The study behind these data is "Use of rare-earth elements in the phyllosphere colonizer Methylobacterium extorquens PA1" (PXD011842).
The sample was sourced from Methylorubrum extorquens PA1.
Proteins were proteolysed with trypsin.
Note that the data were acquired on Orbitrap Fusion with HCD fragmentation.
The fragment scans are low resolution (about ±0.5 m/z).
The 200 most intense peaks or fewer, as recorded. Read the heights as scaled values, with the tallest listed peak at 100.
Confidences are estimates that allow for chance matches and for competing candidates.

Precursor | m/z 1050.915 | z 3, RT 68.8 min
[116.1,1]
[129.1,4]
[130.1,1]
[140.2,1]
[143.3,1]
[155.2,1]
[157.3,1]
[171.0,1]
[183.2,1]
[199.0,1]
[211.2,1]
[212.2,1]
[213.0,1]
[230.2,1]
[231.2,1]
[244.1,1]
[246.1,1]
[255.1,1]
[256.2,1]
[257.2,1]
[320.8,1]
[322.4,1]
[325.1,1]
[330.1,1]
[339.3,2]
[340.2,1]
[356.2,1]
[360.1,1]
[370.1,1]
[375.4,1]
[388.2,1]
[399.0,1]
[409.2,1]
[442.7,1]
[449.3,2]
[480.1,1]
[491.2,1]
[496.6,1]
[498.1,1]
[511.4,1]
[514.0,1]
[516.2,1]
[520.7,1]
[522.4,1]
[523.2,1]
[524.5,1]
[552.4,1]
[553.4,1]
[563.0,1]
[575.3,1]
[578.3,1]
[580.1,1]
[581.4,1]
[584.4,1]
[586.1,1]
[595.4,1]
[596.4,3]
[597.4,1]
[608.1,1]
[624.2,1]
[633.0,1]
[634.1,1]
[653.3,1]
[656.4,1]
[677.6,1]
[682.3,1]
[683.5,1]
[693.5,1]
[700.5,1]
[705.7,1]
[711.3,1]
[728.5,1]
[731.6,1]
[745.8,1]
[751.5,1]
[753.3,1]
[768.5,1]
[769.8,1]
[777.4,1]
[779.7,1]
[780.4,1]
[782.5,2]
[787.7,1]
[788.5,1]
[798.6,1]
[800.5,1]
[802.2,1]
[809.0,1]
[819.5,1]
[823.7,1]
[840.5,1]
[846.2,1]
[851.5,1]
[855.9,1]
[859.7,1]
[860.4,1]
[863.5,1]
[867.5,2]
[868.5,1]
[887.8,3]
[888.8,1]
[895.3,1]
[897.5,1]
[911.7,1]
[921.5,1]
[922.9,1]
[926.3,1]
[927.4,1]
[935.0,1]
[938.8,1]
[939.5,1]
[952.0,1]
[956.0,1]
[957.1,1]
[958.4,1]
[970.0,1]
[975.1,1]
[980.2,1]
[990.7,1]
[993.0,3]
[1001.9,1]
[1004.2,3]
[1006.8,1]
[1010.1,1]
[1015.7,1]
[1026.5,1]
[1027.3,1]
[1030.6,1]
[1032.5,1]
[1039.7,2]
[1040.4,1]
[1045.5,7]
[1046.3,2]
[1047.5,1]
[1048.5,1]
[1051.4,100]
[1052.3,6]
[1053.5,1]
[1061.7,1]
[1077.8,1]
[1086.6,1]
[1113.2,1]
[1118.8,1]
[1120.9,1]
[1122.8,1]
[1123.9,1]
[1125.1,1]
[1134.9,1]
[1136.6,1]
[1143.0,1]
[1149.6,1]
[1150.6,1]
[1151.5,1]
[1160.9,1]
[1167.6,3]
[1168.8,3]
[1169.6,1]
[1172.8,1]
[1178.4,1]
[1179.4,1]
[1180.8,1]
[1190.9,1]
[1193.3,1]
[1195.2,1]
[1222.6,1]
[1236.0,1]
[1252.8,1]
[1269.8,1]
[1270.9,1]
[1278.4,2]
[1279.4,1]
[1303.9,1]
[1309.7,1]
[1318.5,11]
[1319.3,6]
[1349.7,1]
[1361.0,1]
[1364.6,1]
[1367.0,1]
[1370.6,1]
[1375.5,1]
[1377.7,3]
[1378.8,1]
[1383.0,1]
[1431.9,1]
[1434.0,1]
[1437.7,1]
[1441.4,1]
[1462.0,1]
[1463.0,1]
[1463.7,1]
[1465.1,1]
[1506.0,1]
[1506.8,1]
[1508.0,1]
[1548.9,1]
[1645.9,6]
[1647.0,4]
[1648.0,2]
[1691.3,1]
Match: AASGTKPNALQQPLKPSPELAAIVGDNPLPR
Posterior probability: 0.99
Could also be: nothing close
PTMs: none; Chemical formula: C139H232N40O43; Bond coverage: 13 of 30; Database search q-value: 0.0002; Residues whose order the peaks leave open: A1-S3, G4-T5, P7-Q11, P13-L14, S17-A22, N27-R31
What each peak is: 596.4: y5+ | 711.3: y6+ +D | 356.2: y6++ | 768.5: y7+ +G | 867.5: y8+ +V | 1548.9: y15+ | 1645.9: y16+ +P | 823.7: y16++ | 887.8: y17++ +K | 1318.5: y25++ | 230.2: b3+ +AAS | 388.2: b5+ +GT | 516.2: b6+ +K | 1039.7: b11+ | 1167.6: b12+ +Q | 584.4: b12++ | 1377.7: b14+ +PL | 802.2: b16++ +KP | 1086.6: b22++ | 1143.0: b23++ +I | 1278.4: b26++ +VGD | 255.1: y2-NH3+ | 595.4: b7-H2O+ | 1149.6: b12-H2O+ | 1150.6: b12-NH3+ | 597.4: y5+ 13C | 868.5: y8+ 13C | 1151.5: b12-NH3+ 13C | 1168.8: b12+ 13C | 1378.8: b14+ 13C | 1647.0: y16+ 13C